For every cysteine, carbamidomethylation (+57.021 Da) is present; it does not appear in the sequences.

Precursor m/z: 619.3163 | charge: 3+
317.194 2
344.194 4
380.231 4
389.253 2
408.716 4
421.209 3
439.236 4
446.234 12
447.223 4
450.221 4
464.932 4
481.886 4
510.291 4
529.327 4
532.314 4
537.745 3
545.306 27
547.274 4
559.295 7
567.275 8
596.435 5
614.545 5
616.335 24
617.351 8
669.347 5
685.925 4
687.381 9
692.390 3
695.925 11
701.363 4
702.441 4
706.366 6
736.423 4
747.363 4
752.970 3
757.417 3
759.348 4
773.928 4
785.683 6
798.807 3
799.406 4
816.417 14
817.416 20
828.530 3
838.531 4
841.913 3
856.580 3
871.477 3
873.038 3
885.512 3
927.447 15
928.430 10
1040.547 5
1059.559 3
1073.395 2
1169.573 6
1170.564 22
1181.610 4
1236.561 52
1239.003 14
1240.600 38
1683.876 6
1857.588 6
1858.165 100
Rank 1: VPNSGK(hib)EEIEAAVEAAR - 90%
PTMs: hydroxyisobutyrylation on K6; Molecular formula: C78H130N22O30; Monoisotopic mass: 1854.9323 Da; Precursor error: -2.8 ppm; Matched intensity: 34%; Protein: 2-aminomuconic semialdehyde dehydrogenase (Aldh8a1, Q8BH00); Position in protein: 39-55; Taxon: Mus musculus; Measured neutral mass: 1854.927 Da; Stretches of unproven order: V1-G5, A15-R17
Labelled peaks:
- 317.19: y3
- 344.19: y7²⁺
- 408.72: y8²⁺
- 446.23: y4
- 545.31: y5
- 616.34: y6
- 669.35: b6
- 687.38: y7
- 701.36: y12²⁺
- 799.41: y8-NH3
- 816.42: y8
- 927.45: b8
- 1040.55: y10-H2O
- 1169.57: b10
- 1170.56: y11-NH3
- 1240.60: b11

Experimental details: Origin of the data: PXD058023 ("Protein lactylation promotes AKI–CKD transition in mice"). The sample was sourced from Mus musculus. Sample conditions: material: kidney. The proteins were cleaved with trypsin. Mass spectrometer used: timsTOF Pro. These are deconvoluted peaks, so an ion of higher charge, the precursor included, can appear at its 1+ m/z.